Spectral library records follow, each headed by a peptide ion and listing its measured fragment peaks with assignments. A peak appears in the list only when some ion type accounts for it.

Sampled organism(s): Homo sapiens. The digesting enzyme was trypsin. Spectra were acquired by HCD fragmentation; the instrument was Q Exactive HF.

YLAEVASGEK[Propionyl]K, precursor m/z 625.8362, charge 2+
129.103	5	y1-18
130.087	4	y1-17
131.082	3	internal AS-28
136.076	73	Y immonium
147.114	8	y1
157.134	3	internal LA-28
159.078	3	internal AS
173.093	4	internal AE-28
185.129	4	internal LA
201.088	13	internal AE
249.161	100	a2
277.155	53	b2
296.161	2	internal EK[Propionyl]-18
300.156	11	internal AEV
313.224	3	y2-18
314.172	8	internal EK[Propionyl]
331.235	27	y2
348.192	18	b3
371.193	6	internal GEK[Propionyl]
413.244	2	internal LAEV
442.270	2	y3-18
449.244	5	a4
458.227	5	internal SGEK[Propionyl]
460.278	2	y3
477.236	11	b4
517.299	16	y4
586.323	2	y5-18
604.332	32	y5
657.358	3	y6-18
675.370	56	y6
756.425	3	y7-18
774.438	38	y7
885.472	5	y8-18
903.481	27	y8
974.519	84	y9
1087.594	8	y10
Est. probability: 90%